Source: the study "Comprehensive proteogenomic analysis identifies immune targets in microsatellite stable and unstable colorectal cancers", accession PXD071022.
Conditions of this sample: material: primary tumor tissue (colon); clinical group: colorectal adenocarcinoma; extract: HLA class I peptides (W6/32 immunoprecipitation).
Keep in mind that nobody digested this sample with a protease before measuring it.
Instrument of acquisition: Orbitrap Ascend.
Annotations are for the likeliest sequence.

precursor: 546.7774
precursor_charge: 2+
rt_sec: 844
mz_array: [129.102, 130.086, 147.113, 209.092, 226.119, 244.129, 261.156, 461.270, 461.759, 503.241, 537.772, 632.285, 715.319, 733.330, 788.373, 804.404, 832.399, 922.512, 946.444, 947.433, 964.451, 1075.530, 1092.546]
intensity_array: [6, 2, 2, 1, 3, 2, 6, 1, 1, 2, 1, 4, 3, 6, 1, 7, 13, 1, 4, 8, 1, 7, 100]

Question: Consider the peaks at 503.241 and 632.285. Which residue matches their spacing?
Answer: The spacing of 129.044 matches glutamate (E), whose residue mass is 129.043.

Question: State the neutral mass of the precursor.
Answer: The expression (m/z − 1.00728) × 2 evaluates to 1091.540 Da.

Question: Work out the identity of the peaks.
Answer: 147.11 y1; 261.16 y2; 461.27 y4; 503.24 b4; 632.29 b5; 733.33 b6; 832.40 b7; 946.44 b8; 129.10 y1-H2O; 130.09 y1-NH3; 244.13 y2-NH3; 715.32 b6-H2O; 804.40 a7; 537.77 prec-H2O(2+); 1092.55 prec

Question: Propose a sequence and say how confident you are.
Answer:
1. RSMQETVNK, probability 99%

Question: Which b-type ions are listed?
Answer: b4, b5, b6, b7 and b8.

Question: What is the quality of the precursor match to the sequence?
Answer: Computed m/z 546.7769, giving +0.8 ppm error.

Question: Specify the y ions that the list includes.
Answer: y1, y2 and y4.

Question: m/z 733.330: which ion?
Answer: The peak at m/z 733.330 is assigned to b6, which represents the first 6 residues (RSMQET), charge 1+.